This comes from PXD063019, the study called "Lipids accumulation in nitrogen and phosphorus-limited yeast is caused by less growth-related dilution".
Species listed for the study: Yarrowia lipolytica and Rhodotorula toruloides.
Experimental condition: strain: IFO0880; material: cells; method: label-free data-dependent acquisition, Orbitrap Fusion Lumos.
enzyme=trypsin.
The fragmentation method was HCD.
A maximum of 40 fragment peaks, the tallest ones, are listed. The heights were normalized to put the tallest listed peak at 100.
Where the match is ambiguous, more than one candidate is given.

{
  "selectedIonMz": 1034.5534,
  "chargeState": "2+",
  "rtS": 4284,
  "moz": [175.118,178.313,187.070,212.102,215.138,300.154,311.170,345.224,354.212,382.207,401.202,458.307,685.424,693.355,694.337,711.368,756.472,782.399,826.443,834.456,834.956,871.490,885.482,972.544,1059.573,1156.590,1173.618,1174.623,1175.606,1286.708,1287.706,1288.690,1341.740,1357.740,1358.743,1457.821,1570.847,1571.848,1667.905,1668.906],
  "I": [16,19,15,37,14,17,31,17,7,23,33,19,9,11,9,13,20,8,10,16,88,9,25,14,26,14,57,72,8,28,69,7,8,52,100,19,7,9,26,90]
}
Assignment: GEITPNVALNSTDAQVLAVR
Reliability: 99%
Formula: C88H150N26O31; Calculated mass: 2067.0960 Da; Mass error: -1.8 ppm; Cleavages seen: 14 of 19
Fragment matches:
175.118: y1
345.224: y3
458.307: y4
756.472: y7
871.490: y8
972.544: y9
1059.573: y10
1173.618: y11
1286.708: y12
1357.740: y13
1570.847: y15
1667.905: y16
834.456: y16++
187.070: b2
300.154: b3
401.202: b4
711.368: b7
782.399: b8
1156.590: y11-NH3
693.355: b7-H2O
694.337: b7-NH3
212.102: internal PN
215.138: internal IT
311.170: internal PNV
382.207: internal PNVA
1174.623: y11 M+1
1571.848: y15 M+1